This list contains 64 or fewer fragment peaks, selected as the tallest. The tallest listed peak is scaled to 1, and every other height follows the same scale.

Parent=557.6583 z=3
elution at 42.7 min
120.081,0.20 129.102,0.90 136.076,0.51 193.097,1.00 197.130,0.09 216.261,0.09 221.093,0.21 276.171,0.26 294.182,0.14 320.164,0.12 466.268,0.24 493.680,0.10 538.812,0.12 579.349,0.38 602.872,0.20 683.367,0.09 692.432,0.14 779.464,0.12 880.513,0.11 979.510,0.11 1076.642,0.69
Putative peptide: GYVFKPVTSILTAFK
Confidence in the match: secure, 99%
Molecular formula: C82H127N17O20
Theoretical neutral mass: 1669.9443 Da
Error: +5.2 ppm
Matched intensity: 95%
Protein: UspA domain-containing protein (Celly_1213, F0RG75)
Organism: Cellulophaga lytica
Order not shown by the fragments: G1-Y2, P6-V7, T12-A13, F14-K15
Interpreted peaks: 120.081 [Imm-F], 129.102 [y1-H2O], 136.076 [Imm-Y], 193.097 [a2], 197.130 [internal PV], 221.093 [b2], 276.171 [y2-H2O], 294.182 [y2], 320.164 [b3], 466.268 [y4], 538.812 [y10²⁺], 579.349 [y5], 602.872 [y11²⁺], 692.432 [y6], 779.464 [y7], 880.513 [y8], 979.510 [b9], 1076.642 [y10]

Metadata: The study covers Cellulophaga lytica and Pseudosulfitobacter pseudonitzschiae. The sample: material: cells from agar colonies; medium: RMAR agar (1.2% agar). The sample was digested using trypsin. Precursors were fragmented using HCD; instrument: Orbitrap Exploris 480.